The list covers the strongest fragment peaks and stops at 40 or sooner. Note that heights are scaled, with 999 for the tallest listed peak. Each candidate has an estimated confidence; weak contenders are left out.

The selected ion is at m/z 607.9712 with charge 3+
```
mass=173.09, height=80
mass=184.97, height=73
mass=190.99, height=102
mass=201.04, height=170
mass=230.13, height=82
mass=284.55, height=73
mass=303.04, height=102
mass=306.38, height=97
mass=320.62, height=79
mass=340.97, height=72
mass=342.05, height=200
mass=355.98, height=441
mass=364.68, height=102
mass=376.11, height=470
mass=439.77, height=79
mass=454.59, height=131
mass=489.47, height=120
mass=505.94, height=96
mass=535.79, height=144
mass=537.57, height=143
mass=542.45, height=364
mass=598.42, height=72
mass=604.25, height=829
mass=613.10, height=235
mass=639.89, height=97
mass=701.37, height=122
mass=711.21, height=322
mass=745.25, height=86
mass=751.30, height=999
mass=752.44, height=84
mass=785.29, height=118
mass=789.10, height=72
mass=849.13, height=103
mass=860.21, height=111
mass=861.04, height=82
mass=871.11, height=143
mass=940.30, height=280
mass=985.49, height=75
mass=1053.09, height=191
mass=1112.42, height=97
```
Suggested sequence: (+229.16)-GS(+79.97)WAC(+57.02)SIFDLK(+229.16)
Posterior probability: 0.99
Elemental formula: C74[13C]8H127N16[15N]2O24PS
Theoretical neutral mass: 1820.8938 Da
From protein: Dedicator of cytokinesis protein 7 (DOCK7, Q96N67)
Residues: 189-199
Protein's organism: Homo sapiens
Interpreted peaks:
```
mass=173.09, height=80, annotation=?
mass=184.97, height=73, annotation=?
mass=190.99, height=102, annotation=?
mass=201.04, height=170, annotation=?
mass=230.13, height=82, annotation=?
mass=284.55, height=73, annotation=?
mass=303.04, height=102, annotation=?
mass=306.38, height=97, annotation=?
mass=320.62, height=79, annotation=b3++
mass=340.97, height=72, annotation=?
mass=342.05, height=200, annotation=?
mass=355.98, height=441, annotation=b2-H3PO4 or b4++
mass=364.68, height=102, annotation=?
mass=376.11, height=470, annotation=y1
mass=439.77, height=79, annotation=?
mass=454.59, height=131, annotation=?
mass=489.47, height=120, annotation=y2
mass=505.94, height=96, annotation=?
mass=535.79, height=144, annotation=?
mass=537.57, height=143, annotation=?
mass=542.45, height=364, annotation=?
mass=598.42, height=72, annotation=?
mass=604.25, height=829, annotation=y3
mass=613.10, height=235, annotation=b4-H3PO4
mass=639.89, height=97, annotation=?
mass=701.37, height=122, annotation=?
mass=711.21, height=322, annotation=b4
mass=745.25, height=86, annotation=?
mass=751.30, height=999, annotation=y4
mass=752.44, height=84, annotation=y4 13C
mass=785.29, height=118, annotation=?
mass=789.10, height=72, annotation=?
mass=849.13, height=103, annotation=?
mass=860.21, height=111, annotation=b6-H3PO4
mass=861.04, height=82, annotation=?
mass=871.11, height=143, annotation=b5
mass=940.30, height=280, annotation=b6-H2O
mass=985.49, height=75, annotation=?
mass=1053.09, height=191, annotation=?
mass=1112.42, height=97, annotation=?
```

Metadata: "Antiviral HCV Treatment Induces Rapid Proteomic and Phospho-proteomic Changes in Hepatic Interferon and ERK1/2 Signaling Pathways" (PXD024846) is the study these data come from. The sample was obtained from Homo sapiens. The sample: material: liver biopsy; clinical group: chronic hepatitis C virus infection; treatment: before and after direct-acting antiviral therapy mixed in TMT plex. The peptides were measured on Orbitrap Fusion. Low-resolution MS/MS; allow 0.5 m/z on fragment masses.